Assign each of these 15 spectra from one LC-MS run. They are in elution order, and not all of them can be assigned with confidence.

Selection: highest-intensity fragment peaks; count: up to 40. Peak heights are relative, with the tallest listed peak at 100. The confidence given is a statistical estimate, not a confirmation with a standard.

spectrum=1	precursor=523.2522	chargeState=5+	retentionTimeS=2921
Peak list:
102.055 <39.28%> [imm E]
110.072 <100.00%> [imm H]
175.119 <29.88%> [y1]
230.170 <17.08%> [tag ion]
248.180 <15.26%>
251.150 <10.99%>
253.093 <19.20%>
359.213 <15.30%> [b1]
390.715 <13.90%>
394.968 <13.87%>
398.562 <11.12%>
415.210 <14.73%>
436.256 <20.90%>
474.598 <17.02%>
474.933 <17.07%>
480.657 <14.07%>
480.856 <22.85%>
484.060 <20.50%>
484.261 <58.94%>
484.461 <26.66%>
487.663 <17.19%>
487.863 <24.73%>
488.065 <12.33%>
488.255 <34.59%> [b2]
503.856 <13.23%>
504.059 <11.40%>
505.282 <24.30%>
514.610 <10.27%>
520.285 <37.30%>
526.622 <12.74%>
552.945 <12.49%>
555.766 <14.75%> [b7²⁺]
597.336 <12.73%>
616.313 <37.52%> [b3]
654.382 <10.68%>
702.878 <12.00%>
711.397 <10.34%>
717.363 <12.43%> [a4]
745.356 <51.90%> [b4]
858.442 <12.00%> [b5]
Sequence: [+229.1629]-EEQELHDIHS[+79.9663]TRS[+79.9663]K[+229.1629]ER [possible] or [+229.1629]-EEQELHDIHS[+79.9663]T[+79.9663]RSK[+229.1629]ER [unlikely] or [+229.1629]-EEQELHDIHST[+79.9663]RS[+79.9663]K[+229.1629]ER [unlikely]
Protein: Neuronal membrane glycoprotein M6-a (Gpm6a, P35802)

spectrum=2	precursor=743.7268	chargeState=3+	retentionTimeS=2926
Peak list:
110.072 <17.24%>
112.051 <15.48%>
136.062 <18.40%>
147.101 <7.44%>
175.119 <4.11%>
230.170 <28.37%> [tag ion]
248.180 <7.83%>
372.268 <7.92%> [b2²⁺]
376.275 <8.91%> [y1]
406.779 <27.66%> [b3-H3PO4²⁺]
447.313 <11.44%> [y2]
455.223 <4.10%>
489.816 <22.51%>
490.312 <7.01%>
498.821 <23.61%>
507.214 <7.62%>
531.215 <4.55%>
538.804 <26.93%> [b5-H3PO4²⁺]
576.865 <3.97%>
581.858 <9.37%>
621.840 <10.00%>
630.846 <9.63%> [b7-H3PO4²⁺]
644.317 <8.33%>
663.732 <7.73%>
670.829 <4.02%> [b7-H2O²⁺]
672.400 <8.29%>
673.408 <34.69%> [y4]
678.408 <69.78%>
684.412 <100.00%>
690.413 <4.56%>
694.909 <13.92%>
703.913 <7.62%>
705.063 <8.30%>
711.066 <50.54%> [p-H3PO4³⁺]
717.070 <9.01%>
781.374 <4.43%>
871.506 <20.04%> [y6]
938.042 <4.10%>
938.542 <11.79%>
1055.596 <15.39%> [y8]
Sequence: [+229.1629]-K[+229.1629]RS[+79.9663]PS[+79.9663]PSPTPEAK[+229.1629] [probable]
Calculated monoisotopic mass: 2228.1576 Da
Mass error: +0.4 ppm
Protein: SWI/SNF complex subunit SMARCC2 (Smarcc2, Q6PDG5)

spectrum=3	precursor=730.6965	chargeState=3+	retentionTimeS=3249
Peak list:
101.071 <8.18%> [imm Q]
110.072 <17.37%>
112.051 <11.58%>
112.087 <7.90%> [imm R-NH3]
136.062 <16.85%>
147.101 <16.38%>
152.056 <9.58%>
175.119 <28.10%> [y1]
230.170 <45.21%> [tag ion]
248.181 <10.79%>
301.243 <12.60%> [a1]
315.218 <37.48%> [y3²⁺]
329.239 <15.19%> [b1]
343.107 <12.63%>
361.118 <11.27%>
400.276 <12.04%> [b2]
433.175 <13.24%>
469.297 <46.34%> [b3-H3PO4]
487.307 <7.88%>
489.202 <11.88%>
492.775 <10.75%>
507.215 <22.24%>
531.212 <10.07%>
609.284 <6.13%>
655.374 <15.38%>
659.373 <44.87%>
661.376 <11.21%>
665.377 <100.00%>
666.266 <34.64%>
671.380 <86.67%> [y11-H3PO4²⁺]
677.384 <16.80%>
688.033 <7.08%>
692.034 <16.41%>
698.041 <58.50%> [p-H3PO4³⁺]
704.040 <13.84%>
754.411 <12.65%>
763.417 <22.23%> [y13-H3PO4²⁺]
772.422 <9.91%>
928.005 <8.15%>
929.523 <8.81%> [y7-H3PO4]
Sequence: [+229.1629]-VAS[+79.9663]PSQGQVGSSS[+79.9663]PK[+229.1629]R [possible] or [+229.1629]-VAS[+79.9663]PSQGQVGS[+79.9663]SSPK[+229.1629]R [unlikely] or [+229.1629]-VAS[+79.9663]PSQGQVGSS[+79.9663]SPK[+229.1629]R [unlikely] or [+229.1629]-VASPS[+79.9663]QGQVGSSS[+79.9663]PK[+229.1629]R [unlikely]

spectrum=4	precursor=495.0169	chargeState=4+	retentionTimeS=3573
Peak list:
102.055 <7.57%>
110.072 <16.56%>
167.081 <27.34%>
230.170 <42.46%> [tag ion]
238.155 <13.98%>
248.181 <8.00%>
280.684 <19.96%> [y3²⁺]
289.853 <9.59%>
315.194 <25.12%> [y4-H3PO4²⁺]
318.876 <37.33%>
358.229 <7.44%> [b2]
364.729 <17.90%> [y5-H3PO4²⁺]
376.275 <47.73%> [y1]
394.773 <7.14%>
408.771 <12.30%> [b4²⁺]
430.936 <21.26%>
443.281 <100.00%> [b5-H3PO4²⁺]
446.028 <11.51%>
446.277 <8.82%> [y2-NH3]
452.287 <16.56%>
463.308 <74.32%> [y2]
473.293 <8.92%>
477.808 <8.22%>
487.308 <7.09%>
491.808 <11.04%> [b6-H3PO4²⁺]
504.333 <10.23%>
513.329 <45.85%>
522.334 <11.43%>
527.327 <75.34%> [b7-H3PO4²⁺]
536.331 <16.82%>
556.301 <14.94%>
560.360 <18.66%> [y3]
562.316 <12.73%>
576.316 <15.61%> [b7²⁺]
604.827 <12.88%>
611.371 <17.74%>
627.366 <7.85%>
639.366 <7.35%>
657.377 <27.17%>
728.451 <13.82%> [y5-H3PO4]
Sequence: [+229.1629]-AGTK[+229.1629]S[+79.9663]PAVS[+79.9663]PSK[+229.1629] [confident]
Calculated monoisotopic mass: 1976.0353 Da
Mass error: +1.6 ppm
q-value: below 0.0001
Protein: Beta-adducin (Add2, Q9QYB8)

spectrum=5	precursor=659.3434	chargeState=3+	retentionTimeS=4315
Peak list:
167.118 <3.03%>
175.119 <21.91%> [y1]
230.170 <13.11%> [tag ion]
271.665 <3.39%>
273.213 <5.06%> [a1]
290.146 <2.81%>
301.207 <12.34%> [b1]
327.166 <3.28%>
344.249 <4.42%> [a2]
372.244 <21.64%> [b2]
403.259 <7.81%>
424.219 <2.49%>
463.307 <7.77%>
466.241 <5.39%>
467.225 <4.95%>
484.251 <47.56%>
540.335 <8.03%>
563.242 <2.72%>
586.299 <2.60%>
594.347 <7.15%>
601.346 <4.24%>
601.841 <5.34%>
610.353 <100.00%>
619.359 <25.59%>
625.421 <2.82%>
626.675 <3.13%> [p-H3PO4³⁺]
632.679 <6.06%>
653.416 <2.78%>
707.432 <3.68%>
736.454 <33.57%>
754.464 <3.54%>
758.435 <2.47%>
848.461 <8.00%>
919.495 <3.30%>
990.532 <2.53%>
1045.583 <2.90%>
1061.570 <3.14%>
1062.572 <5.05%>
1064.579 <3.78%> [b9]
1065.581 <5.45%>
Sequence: [+229.1629]-AAPSSGRAHAPPPPT[+79.9663]PR [likely] or [+229.1629]-S[+79.9663]RSPSTESQLMSK[+229.1629] [unlikely]

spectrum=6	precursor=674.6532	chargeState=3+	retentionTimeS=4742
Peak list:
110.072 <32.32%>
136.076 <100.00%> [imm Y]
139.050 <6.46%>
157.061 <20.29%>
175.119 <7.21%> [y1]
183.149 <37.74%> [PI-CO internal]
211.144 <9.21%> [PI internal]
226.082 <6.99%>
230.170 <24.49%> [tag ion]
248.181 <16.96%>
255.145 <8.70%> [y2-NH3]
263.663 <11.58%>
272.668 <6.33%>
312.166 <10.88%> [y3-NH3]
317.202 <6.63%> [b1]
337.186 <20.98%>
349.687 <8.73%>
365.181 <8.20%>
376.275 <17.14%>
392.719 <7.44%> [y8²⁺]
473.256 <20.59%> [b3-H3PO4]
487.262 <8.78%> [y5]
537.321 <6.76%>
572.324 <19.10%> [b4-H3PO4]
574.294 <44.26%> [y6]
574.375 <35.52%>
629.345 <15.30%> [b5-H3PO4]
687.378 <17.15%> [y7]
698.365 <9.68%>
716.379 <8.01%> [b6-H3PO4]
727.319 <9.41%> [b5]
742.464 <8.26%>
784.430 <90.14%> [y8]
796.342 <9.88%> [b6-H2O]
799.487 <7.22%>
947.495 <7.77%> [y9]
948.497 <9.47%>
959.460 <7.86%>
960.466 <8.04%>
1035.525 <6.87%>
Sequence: [+229.1629]-SSS[+79.9663]VGSSSSYPISSAGPR [possible] or [+229.1629]-SS[+79.9663]SVGSSSSYPISSAGPR [possible]
Protein: Plectin (Plec, Q9QXS1)

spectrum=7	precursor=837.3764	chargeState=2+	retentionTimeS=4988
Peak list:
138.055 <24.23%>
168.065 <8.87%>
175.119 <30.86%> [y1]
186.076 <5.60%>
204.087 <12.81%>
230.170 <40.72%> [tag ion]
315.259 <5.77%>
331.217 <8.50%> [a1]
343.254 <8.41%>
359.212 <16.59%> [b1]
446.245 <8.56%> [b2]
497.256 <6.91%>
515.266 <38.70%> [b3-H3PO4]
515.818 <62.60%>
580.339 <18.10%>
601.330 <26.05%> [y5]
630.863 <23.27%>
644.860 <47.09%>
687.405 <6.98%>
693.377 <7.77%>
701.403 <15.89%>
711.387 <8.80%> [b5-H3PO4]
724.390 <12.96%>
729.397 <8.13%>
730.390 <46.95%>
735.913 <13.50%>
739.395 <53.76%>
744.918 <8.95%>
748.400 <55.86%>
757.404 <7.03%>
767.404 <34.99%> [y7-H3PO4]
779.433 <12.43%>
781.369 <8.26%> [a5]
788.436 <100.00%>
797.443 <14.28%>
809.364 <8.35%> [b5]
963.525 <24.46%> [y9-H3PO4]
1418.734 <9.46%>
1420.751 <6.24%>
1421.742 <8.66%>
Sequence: [+229.1629]-ESS[+79.9663]PVPS[+79.9663]PTLDR [confident]
Calculated monoisotopic mass: 1672.7313 Da
Mass error: +4.1 ppm
Protein: Spectrin beta chain, non-erythrocytic 1 (Sptbn1, Q62261)

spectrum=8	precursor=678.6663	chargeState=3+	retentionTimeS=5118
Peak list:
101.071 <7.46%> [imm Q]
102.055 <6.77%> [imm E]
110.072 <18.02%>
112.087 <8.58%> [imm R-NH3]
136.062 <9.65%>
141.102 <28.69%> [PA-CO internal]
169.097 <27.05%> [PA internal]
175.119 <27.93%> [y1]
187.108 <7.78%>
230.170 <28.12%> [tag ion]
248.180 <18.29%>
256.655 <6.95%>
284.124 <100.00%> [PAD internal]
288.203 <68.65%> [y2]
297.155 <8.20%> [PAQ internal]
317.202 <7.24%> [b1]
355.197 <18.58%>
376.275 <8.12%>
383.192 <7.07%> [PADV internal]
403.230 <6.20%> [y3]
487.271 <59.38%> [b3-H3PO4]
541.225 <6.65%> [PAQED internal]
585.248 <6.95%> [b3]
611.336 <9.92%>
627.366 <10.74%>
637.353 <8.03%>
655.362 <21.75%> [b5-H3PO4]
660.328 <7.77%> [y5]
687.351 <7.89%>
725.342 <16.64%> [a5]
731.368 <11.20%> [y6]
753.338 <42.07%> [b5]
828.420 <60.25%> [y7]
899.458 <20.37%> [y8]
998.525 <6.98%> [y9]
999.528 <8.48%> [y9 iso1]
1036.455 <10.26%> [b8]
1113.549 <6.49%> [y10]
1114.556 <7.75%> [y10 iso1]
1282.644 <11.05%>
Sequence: [+229.1629]-STS[+79.9663]PAPADVAPAQEDLR [likely] or [+229.1629]-ST[+79.9663]SPAPADVAPAQEDLR [unlikely]
Protein: Ras GTPase-activating protein-binding protein 1 (G3bp1, P97855)

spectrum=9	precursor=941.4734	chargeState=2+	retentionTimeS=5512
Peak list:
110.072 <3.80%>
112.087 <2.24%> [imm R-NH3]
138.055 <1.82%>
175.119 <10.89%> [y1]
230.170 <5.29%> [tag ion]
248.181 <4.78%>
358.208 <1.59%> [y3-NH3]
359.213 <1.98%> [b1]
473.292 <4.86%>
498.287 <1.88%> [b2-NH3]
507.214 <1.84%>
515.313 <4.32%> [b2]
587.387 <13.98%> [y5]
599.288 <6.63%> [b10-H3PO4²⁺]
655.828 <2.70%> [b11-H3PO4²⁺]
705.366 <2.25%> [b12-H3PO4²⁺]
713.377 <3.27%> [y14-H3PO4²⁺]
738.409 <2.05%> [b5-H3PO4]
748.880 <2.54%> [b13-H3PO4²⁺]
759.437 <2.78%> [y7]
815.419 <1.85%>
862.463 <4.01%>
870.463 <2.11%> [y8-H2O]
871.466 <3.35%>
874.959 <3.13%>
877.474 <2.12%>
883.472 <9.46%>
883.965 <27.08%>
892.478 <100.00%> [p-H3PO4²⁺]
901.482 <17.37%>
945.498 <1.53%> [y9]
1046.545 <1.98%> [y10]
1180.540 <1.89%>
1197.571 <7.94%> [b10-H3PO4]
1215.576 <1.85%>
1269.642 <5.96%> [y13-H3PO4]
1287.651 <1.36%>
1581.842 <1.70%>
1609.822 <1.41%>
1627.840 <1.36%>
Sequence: [+229.1629]-ERPGS[+79.9663]TGEGDLVSLR [confident]
Calculated monoisotopic mass: 1880.9196 Da
Mass error: +6.7 ppm
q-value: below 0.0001
Protein: G protein-regulated inducer of neurite outgrowth 1 (Gprin1, Q3UNH4)

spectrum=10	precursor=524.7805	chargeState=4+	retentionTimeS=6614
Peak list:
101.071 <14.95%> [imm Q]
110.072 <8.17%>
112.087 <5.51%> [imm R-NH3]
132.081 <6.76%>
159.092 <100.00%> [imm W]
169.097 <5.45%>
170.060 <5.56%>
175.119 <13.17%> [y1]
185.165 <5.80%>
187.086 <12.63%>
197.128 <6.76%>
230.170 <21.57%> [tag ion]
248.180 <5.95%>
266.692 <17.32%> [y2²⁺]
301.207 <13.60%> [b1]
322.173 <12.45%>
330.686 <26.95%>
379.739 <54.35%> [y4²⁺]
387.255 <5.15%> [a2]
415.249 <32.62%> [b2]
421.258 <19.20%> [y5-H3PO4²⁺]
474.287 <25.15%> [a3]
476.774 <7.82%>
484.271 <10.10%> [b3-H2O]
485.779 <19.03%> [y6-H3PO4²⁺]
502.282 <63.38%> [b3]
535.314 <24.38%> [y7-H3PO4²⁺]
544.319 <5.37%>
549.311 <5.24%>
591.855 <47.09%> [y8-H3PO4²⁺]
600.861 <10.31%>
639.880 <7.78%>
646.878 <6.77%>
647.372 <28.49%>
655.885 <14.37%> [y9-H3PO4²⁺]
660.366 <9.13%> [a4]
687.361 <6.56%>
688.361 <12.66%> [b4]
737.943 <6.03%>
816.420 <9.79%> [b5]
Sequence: [+229.1629]-ANSWQLVET[+79.9663]PEK[+229.1629]R [confident]
Calculated monoisotopic mass: 2095.0869 Da
Mass error: +2.9 ppm
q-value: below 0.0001
Protein: Disks large-associated protein 4 (Dlgap4, B1AZP2)

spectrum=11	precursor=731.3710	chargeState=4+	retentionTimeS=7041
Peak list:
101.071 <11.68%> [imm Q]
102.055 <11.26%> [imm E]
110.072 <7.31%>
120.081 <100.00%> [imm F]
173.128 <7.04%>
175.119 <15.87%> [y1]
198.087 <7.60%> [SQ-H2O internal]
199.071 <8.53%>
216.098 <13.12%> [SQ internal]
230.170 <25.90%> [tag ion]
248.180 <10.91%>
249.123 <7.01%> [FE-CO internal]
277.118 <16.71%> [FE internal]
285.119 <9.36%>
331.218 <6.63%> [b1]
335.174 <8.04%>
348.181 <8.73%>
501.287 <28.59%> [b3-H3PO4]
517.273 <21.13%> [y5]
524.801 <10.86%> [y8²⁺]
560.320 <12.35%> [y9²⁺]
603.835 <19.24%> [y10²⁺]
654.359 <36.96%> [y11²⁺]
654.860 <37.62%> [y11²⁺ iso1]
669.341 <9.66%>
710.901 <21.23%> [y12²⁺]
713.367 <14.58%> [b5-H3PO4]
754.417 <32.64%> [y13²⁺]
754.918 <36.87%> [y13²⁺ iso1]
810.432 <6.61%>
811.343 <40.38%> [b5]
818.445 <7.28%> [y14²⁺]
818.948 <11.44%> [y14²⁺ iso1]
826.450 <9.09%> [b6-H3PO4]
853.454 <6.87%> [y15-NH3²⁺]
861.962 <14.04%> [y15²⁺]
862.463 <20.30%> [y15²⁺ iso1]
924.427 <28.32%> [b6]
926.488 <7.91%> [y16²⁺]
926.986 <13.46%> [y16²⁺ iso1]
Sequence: [+229.1629]-TTS[+79.9663]PDLFESQSLTSASSK[+229.1629]PSSAR [likely] or [+229.1629]-TT[+79.9663]SPDLFESQSLTSASSK[+229.1629]PSSAR [unlikely]
Protein: Epsin-2 (Epn2, Q8CHU3)

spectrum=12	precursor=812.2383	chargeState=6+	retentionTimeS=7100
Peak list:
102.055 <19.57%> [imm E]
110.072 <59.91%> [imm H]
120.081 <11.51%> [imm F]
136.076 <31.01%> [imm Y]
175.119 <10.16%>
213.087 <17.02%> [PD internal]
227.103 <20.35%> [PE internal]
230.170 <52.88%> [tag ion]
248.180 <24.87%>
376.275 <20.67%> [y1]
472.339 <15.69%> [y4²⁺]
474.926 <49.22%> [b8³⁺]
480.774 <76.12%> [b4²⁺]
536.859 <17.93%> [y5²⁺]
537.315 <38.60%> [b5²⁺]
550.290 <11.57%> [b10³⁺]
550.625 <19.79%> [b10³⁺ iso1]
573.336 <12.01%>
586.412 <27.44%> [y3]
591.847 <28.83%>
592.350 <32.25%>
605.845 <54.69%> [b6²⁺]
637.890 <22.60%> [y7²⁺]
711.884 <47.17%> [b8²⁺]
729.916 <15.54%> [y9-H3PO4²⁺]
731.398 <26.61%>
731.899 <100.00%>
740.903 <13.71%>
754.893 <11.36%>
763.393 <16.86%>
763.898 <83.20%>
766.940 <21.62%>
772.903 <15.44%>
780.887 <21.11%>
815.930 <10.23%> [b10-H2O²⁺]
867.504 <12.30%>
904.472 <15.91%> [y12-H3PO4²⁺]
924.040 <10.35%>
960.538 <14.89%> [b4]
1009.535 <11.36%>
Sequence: [+229.1629]-EK[+229.1629]EDLHPDPEVQS[+79.9663]AK[+229.1629]DETFGEYS[+79.9663]DSDEK[+229.1629]PLK[+229.1629] [possible] or [+229.1629]-EK[+229.1629]EDLHPDPEVQSAK[+229.1629]DET[+79.9663]FGEYS[+79.9663]DSDEK[+229.1629]PLK[+229.1629] [unlikely] or [+229.1629]-EK[+229.1629]EDLHPDPEVQS[+79.9663]AK[+229.1629]DETFGEYSDS[+79.9663]DEK[+229.1629]PLK[+229.1629] [unlikely]

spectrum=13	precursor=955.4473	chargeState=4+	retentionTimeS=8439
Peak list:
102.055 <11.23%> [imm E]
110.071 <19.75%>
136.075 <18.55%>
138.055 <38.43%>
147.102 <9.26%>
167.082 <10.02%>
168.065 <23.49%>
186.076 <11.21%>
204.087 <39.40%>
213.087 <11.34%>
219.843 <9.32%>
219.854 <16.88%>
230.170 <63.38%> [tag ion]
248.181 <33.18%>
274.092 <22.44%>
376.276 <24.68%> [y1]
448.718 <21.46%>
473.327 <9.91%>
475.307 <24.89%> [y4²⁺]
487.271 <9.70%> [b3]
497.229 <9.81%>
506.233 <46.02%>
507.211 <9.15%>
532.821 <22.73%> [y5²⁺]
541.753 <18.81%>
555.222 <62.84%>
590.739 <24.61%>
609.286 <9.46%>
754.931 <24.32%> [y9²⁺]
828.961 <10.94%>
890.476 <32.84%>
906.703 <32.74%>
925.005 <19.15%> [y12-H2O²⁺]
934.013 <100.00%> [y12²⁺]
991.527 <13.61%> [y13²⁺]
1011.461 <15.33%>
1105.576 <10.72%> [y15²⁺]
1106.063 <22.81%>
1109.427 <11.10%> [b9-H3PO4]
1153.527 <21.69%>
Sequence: [+229.1629]-GAES[+79.9663]AES[+79.9663]ADAAIM[+15.9949]NNDPNFTETIDESK[+229.1629]K[+229.1629] [probable]
Calculated monoisotopic mass: 3817.7251 Da
Mass error: +9.2 ppm
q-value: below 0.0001
Protein: Contactin-associated protein-like 2 (Cntnap2, Q9CPW0)

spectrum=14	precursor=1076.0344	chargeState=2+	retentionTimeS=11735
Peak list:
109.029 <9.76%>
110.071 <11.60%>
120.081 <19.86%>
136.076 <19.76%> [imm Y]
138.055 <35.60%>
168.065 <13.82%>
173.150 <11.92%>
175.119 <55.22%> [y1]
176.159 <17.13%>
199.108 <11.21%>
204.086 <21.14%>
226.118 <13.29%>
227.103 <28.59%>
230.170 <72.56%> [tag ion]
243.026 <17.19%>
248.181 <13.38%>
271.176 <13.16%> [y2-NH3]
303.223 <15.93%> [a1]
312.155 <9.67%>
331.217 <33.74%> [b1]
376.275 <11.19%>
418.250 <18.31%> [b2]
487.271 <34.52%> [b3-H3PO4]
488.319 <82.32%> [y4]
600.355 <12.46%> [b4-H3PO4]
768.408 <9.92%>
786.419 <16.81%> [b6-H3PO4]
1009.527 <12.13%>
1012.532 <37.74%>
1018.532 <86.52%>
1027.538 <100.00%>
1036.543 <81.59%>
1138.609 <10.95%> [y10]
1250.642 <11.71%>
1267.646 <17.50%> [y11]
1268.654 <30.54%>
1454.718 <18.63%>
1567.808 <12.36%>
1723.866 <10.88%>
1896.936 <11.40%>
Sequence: [+229.1629]-TSS[+79.9663]IADEGTYTLDSILR [probable]
Calculated monoisotopic mass: 2150.0347 Da
Mass error: +9.1 ppm
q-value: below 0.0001
Protein: Unconventional myosin-Va (Myo5a, Q99104)

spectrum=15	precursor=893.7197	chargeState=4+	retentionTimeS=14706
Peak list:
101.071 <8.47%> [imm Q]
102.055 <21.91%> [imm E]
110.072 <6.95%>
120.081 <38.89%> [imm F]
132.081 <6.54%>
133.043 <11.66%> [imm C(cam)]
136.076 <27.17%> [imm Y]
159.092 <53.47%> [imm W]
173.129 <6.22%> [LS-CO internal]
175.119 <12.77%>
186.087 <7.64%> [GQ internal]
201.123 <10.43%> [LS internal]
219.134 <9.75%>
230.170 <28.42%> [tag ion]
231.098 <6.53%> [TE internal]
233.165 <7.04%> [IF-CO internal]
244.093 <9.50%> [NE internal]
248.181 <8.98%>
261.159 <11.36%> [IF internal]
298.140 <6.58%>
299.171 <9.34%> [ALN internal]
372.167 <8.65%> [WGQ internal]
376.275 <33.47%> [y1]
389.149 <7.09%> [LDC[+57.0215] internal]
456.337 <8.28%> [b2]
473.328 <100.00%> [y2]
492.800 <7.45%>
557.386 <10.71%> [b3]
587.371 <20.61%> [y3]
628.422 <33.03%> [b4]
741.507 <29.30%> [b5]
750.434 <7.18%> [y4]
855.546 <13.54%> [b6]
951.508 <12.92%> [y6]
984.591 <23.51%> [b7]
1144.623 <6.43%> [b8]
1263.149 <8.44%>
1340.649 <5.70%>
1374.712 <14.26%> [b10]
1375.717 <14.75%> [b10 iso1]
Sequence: [+229.1629]-LLTALNEC[+57.0215]TEWGQIFILDC[+57.0215]LSNYNPK[+229.1629] at M+1 [probable]
Calculated monoisotopic mass: 3569.8304 Da

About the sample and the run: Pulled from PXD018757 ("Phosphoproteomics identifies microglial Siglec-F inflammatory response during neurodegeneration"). Biological source: Mus musculus. Phosphoproteomics of mouse models of neurodegeneration (CK-p25, 5XFAD, Tau P301S) in hippocampus and cortex, compared with wild-type or control mice. TMT-multiplexed peptides were enriched for phosphotyrosine, MAPK/CDK substrate motifs or global phosphopeptides. Sample conditions: method: TMT labelled, phosphopeptide enrichment, LC-MS/MS. Peptides were generated by digestion with trypsin. Which fragmentation method? HCD.